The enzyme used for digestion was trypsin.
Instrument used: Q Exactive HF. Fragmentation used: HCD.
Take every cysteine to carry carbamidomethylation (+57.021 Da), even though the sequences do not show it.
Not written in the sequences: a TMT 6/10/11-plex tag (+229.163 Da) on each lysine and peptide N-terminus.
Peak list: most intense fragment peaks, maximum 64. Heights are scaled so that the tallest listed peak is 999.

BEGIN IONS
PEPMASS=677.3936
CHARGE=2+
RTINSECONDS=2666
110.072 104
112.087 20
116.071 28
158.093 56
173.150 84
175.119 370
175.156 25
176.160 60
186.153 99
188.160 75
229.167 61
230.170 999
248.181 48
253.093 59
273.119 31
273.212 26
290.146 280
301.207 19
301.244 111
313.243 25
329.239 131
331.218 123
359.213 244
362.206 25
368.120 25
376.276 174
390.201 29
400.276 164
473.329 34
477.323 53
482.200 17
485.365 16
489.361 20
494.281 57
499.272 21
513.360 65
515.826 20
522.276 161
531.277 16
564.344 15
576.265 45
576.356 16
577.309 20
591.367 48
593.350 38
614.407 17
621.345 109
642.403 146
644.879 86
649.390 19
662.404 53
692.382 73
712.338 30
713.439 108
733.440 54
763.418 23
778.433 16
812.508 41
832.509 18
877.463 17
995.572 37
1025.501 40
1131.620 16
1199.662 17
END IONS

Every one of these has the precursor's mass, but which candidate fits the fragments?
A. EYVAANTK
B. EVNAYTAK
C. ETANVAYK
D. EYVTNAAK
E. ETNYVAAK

A - EYVAANTK. Per candidate, the matched b and y ions number 13 for A, 3 for B, 3 for C, 7 for D and 3 for E.

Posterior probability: 0.99
What each peak is: cleaved tag = 230.170, a1 = 331.218, b1 = 359.213, y1 = 376.276, y2 = 477.323, a2 = 494.281, b2 = 522.276, y3 = 591.367, a3 = 593.350, b3 = 621.345, y4 = 662.404, b4 = 692.382, y5 = 733.440, b5 = 763.418, y6 = 832.509, b6 = 877.463, y7 = 995.572